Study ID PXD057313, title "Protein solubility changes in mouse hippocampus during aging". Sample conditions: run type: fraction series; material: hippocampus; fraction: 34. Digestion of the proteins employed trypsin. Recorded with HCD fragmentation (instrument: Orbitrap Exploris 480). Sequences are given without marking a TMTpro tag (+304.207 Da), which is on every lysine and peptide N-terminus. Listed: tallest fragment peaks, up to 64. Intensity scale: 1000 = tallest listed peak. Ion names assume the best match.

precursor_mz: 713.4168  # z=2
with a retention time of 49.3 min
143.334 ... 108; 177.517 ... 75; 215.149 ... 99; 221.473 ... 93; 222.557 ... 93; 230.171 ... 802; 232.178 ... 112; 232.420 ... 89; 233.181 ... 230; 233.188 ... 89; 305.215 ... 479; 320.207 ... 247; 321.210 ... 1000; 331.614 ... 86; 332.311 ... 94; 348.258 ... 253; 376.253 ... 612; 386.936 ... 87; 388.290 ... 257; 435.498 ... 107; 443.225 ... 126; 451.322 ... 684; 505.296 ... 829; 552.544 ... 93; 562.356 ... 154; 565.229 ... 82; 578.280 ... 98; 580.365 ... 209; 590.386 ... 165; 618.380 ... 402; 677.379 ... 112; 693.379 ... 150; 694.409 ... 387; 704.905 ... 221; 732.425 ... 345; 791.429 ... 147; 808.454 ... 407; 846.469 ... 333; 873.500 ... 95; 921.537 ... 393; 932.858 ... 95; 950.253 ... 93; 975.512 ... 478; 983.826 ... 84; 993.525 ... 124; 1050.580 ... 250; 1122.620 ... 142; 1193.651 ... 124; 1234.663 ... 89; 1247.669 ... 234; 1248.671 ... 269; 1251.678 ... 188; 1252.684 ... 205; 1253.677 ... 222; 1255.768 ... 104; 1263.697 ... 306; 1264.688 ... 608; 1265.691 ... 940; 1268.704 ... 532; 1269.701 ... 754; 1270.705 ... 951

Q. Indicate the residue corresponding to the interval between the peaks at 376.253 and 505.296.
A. The match is glutamate (E): gap 129.043, residue mass 129.043.

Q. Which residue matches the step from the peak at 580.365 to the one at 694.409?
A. Gap 114.044: asparagine (N), residue mass 114.043.

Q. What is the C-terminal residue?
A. Lysine [K].

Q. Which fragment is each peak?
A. y1 +K (451.322) | y2 +E (580.365) | y3 +N (694.409) | y4 +N (808.454) | y5 +L (921.537) | y6 +E (1050.580) | b1 +A (376.253) | b2 +E (505.296) | b3 +L (618.380) | b4 +N (732.425) | b5 +N (846.469) | b6 +E (975.512) | y2-H2O (562.356) | y3-NH3 (677.379) | y4-NH3 (791.429) | a1 (348.258) | a3 (590.386) | prec-NH3 2+ (704.905) | tag ion (305.215)

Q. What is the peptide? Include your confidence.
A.
1. AELNNEK (confidence 0.99)

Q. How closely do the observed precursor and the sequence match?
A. The deviation from the calculated m/z of 713.4133 is +4.9 ppm.

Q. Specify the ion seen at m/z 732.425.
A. The peak at m/z 732.425 is b4: the first 4 residues (AELN), charge 1+.

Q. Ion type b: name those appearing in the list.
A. b1, b2, b3, b4, b5 and b6.

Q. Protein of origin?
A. AP-2 complex subunit beta (Ap2b1, Q9DBG3), residues 20 to 26.